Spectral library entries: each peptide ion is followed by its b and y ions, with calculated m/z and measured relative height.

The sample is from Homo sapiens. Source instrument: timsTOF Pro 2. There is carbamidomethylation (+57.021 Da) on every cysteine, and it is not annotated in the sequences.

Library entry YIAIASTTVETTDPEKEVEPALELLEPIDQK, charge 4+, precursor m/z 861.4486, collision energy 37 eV
```
277.155=0.73 (b2)
348.192=0.45 (b3)
390.198=0.17 (y3)
461.276=0.41 (b4)
503.282=0.09 (y4)
532.313=0.36 (b5)
600.335=0.72 (y5)
619.345=0.30 (b6)
683.385=0.30 (y12^2)
729.378=1.00 (y6)
821.440=0.16 (b8)
842.462=0.49 (y7)
860.936=0.61 (b16^2)
920.509=0.12 (b9)
925.457=0.27 (b17^2)
955.546=0.17 (y8)
974.991=0.27 (b18^2)
990.530=0.31 (y17^2)
1039.057=0.26 (y18^2)
1039.512=0.32 (b19^2)
1049.551=0.26 (b10)
1084.589=0.09 (y9)
1096.570=0.38 (y19^2)
1123.557=0.16 (b21^2)
1150.599=0.19 (b11)
1197.672=0.24 (y10)
1244.621=0.39 (b23^2)
1262.139=0.28 (y22^2)
1268.710=0.25 (y11)
1301.163=0.27 (b24^2)
1365.762=0.12 (y12)
1412.721=0.18 (y25^2)
1463.726=0.30 (b14)
```

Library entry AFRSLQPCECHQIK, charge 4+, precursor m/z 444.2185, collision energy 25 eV
```
388.255=0.70 (y3)
462.246=0.94 (b4)
487.713=0.76 (y7^2)
525.314=0.71 (y4)
536.239=0.90 (y8^2)
575.330=1.00 (b5)
685.345=0.33 (y5)
703.389=0.49 (b6)
814.377=0.46 (b13^2)
814.388=0.58 (y6)
974.418=0.54 (y7)
1071.471=0.78 (y8)
```

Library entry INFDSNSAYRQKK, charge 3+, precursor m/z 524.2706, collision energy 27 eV
```
228.134=0.26 (b2)
440.754=0.57 (y7^2)
497.775=0.45 (y8^2)
541.291=0.31 (y9^2)
559.367=0.37 (y4)
598.805=0.54 (y10^2)
672.339=0.75 (y11^2)
722.431=0.39 (y5)
729.360=1.00 (y12^2)
793.468=0.48 (y6)
880.500=0.57 (y7)
994.543=0.27 (y8)
1012.437=0.18 (b9)
1081.575=0.31 (y9)
```

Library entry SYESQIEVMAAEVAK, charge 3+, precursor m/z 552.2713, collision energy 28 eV
```
360.191=0.61 (y7^2)
380.145=0.70 (b3)
467.177=0.37 (b4)
474.247=0.46 (y9^2)
517.298=0.54 (y5)
588.335=0.71 (y6)
595.236=0.64 (b5)
708.320=0.68 (b6)
719.376=0.22 (y7)
818.444=1.00 (y8)
837.362=0.78 (b7)
936.431=0.35 (b8)
947.487=0.62 (y9)
1060.571=0.52 (y10)
```

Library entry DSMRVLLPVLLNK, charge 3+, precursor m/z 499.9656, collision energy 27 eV
```
342.226=0.44 (y6^2)
374.240=0.41 (y3)
487.324=0.25 (y4)
586.392=0.39 (y5)
589.276=0.46 (b5)
683.445=1.00 (y6)
702.360=0.70 (b6)
815.444=0.19 (b7)
1011.566=0.23 (b9)
1237.734=0.35 (b11)
```

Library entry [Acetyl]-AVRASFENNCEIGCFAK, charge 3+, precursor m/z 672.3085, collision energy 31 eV
```
365.218=0.25 (y3)
369.224=0.24 (b3)
402.206=0.34 (b7^2)
440.262=0.33 (b4)
516.249=0.39 (b9^2)
527.294=0.38 (b5)
582.270=0.80 (y5)
596.264=1.00 (b10^2)
606.760=0.44 (y10^2)
674.362=0.46 (b6)
695.354=0.71 (y6)
744.816=0.40 (y12^2)
745.838=0.27 (b13^2)
803.405=0.54 (b7)
824.397=0.90 (y7)
917.448=0.31 (b8)
984.428=0.31 (y8)
1031.490=0.16 (b9)
1098.471=0.23 (y9)
1191.521=0.11 (b10)
```

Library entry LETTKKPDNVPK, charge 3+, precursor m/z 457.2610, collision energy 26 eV
```
243.134=0.51 (b2)
244.166=0.51 (y2)
335.182=0.96 (y6^2)
399.740=0.58 (b7^2)
457.253=0.59 (b8^2)
463.277=0.56 (y8^2)
513.801=0.52 (y9^2)
563.809=0.78 (b10^2)
564.325=0.94 (y10^2)
572.304=0.52 (y5)
573.324=0.44 (b5)
612.335=0.45 (b11^2)
628.846=0.82 (y11^2)
669.357=1.00 (y6)
797.452=0.19 (y7)
925.547=0.41 (y8)
1026.594=0.44 (y9)
```

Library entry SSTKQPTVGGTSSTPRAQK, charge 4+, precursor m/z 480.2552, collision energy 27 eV
```
350.709=0.97 (y6^2)
365.690=0.57 (b7^2)
394.225=0.81 (y7^2)
404.214=0.91 (b4)
437.741=0.57 (y8^2)
472.246=0.62 (b10^2)
488.265=0.57 (y9^2)
516.775=0.80 (y10^2)
522.770=1.00 (b11^2)
532.273=0.72 (b5)
545.286=0.70 (y11^2)
599.362=0.49 (y5)
645.344=0.68 (y13^2)
700.410=0.43 (y6)
730.373=0.41 (b7)
787.442=0.53 (y7)
874.474=0.53 (y8)
975.522=0.30 (y9)
1032.543=0.78 (y10)
```

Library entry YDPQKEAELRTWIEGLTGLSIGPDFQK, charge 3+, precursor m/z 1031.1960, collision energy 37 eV
```
279.098=0.79 (b2)
422.240=0.58 (y3)
691.341=0.30 (y6)
891.457=0.67 (y8)
1004.541=0.34 (y9)
1016.013=0.77 (b17^2)
1061.563=0.38 (y10)
1101.066=1.00 (b19^2)
1130.602=0.78 (y20^2)
1201.124=0.53 (b21^2)
1332.716=0.54 (y13)
1461.758=0.29 (y14)
```